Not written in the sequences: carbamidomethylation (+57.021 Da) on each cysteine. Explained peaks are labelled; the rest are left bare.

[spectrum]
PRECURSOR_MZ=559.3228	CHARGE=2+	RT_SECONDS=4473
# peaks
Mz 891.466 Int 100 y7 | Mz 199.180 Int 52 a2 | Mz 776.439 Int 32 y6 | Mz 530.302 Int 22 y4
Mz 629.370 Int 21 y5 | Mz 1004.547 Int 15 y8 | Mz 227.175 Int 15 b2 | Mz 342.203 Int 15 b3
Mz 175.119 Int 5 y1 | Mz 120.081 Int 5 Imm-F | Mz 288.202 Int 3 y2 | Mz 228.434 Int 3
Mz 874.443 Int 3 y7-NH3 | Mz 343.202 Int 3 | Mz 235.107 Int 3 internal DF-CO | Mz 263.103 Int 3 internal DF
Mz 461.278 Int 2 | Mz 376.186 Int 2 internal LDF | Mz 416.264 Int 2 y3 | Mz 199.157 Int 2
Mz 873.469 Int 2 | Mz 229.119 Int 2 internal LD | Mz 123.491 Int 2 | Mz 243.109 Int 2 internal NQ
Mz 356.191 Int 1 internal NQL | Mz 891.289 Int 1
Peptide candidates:
#1 LLDFVNQLR [very strong, 99%]
Elemental formula: C51H84N14O14
Error: +1.7 ppm
Share of listed intensity explained: 95%
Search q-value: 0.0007
Precursor neutral mass: 1116.631 Da

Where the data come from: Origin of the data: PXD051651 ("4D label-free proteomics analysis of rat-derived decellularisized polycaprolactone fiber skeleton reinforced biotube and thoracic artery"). Sample source (organism): Rattus norvegicus. Sample conditions: material: decellularized polycaprolactone fiber reinforced biotube. Protein cleavage by trypsin. Data were collected with HCD fragmentation on Orbitrap Fusion.